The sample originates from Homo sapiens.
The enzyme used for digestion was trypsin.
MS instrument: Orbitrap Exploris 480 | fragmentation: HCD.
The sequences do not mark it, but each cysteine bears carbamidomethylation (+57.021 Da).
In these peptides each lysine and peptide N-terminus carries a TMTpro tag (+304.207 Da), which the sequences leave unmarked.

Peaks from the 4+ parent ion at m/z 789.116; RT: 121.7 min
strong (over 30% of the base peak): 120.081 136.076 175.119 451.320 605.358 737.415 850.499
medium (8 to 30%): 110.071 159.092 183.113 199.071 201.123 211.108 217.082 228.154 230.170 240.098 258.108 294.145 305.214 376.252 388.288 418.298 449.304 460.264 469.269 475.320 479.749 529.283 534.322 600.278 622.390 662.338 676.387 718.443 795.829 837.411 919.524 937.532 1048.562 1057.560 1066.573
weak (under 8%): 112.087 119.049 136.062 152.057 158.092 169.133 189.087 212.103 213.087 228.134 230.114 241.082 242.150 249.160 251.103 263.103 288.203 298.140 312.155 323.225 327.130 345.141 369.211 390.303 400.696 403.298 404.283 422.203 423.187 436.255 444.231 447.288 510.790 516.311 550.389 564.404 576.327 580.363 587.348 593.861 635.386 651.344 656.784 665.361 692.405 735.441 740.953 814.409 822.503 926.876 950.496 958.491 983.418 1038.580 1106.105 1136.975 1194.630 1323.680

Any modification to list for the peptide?
No modifications to list.

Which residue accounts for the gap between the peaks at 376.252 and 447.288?
Measured gap 71.036 versus residue mass 71.037: a match to alanine (A).

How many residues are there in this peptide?
Length: 23 residues.

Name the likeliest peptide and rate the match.
  AASAIYSGYIFDYDYYRDDFYDR (confident, 99%)

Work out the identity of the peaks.
mz,ion
175.12,y_1+ +R
600.28,y_4+ +FYD
656.78,y_9++
795.83,y_11++ +YD
926.88,y_13++ +FD
983.42,y_14++ +I
1136.98,y_17++ +SGY
376.25,b_1+ +A
447.29,b_2+ +A
534.32,b_3+ +S
605.36,b_4+ +A
718.44,b_5+ +I
158.09,y_1-NH3+
516.31,b_3-H2O+
587.35,b_4-H2O+
212.10,internal ASA-H2O
230.11,internal ASA
112.09,imm R-NH3
120.08,imm F
136.08,imm Y
305.21,tag ion

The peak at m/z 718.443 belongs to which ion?
The signal at m/z 718.443 corresponds to b_5+, namely the first 5 residues (AASAI), charge 1+.

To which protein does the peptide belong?
RNA-binding protein Raly (RALY, Q9UKM9), residues 104 to 126.